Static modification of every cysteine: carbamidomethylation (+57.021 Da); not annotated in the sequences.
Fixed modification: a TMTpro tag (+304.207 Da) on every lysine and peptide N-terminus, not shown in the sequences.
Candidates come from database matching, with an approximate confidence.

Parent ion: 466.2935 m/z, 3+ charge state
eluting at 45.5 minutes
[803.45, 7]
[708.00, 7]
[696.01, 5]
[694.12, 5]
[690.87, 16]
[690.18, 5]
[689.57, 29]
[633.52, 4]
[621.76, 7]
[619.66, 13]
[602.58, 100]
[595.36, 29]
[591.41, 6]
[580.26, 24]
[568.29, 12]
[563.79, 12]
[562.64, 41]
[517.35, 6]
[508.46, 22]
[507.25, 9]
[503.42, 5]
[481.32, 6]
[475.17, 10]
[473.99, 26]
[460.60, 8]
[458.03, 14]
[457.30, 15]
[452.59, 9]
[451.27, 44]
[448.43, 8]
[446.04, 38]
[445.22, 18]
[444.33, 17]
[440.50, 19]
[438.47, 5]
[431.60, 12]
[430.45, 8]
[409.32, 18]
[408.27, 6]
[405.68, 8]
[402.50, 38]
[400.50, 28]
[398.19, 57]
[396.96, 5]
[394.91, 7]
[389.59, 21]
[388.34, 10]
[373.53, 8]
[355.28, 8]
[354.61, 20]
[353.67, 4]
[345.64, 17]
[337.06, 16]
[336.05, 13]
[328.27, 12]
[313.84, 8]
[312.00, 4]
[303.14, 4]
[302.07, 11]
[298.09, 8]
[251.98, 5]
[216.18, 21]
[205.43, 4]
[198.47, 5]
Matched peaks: 451.27: y1 +K, 398.19: y5^2, 503.42: b2 +TP, 602.58: b3 +V, 689.57: b4 +S, 473.99: b7^2 +GSL, 633.52: y3-H2O, 460.60: parent-H2O^3
Best match: TPVSGSLK, 0.60
Precursor neutral mass: 1395.859 Da

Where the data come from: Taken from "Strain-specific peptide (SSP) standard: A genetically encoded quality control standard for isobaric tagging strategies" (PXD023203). Organism of origin: Mus musculus. The digesting enzyme was trypsin. Measured on Orbitrap Eclipse (CID). Fragment tolerance: 0.5 m/z.